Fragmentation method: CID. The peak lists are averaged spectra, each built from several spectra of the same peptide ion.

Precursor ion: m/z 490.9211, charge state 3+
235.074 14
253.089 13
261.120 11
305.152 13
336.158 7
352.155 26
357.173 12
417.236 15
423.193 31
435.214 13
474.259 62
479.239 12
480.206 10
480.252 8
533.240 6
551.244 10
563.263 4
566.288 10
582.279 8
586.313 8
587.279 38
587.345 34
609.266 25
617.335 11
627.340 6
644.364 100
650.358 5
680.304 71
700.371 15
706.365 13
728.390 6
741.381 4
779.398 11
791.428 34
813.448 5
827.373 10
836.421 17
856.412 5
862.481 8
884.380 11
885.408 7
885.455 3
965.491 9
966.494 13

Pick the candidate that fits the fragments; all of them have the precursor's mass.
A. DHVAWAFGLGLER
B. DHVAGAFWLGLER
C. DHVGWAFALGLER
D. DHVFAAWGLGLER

Final answer: A, DHVAWAFGLGLER. Matched ions (b and y): 13 for A, 9 for B, 6 for C and 8 for D.

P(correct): 99%
Matched peaks: {"644.364": "y6", "680.304": "b6", "474.259": "y4", "587.345": "y5", "791.428": "y7", "423.193": "b4", "352.155": "b3", "609.266": "b5", "417.236": "y3", "235.074": "b2-H2O", "253.089": "b2", "884.380": "b8", "827.373": "b7", "862.481": "y8", "627.340": "y6-NH3"}